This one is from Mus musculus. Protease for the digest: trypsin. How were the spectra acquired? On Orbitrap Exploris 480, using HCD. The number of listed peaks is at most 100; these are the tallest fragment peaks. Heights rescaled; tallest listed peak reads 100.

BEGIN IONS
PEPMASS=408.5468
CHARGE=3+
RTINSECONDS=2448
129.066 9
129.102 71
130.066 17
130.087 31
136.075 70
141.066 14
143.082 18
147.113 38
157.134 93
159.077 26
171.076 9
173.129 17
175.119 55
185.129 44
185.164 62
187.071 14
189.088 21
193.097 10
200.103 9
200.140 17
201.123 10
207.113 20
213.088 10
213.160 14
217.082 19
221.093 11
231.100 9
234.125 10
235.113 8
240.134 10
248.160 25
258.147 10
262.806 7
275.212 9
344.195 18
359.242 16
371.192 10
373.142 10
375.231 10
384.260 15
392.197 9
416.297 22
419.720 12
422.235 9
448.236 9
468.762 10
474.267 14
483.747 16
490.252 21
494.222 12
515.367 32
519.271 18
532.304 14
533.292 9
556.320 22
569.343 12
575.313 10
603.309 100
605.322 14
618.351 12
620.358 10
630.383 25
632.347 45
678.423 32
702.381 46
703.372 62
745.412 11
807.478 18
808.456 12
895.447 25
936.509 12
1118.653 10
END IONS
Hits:
* ASEEEYVIRK	near certain
Formula: C53H86N14O19; Calculated monoisotopic mass: 1222.6194 Da; Precursor error: -0.6 ppm; Share of listed intensity explained: 25%; Backbone bonds with an ion: 7 of 9; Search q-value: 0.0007; From protein: Rho guanine nucleotide exchange factor 6 (Arhgef6, Q8K4I3); Position in protein: 638-647; Neutral mass: 1222.619 Da; Residues whose order the peaks leave open: A1-S2, I8-R9
Assigned peaks: 129.102: y1-H2O+, 130.087: y1-NH3+, 136.075: Imm-Y, 141.066: b2-H2O+, 147.113: y1+, 159.077: b2+, 200.140: y3-NH3++, 416.297: y3+, 468.762: y7++, 515.367: y4+, 533.292: y8++, 678.423: y5+, 807.478: y6+, 936.509: y7+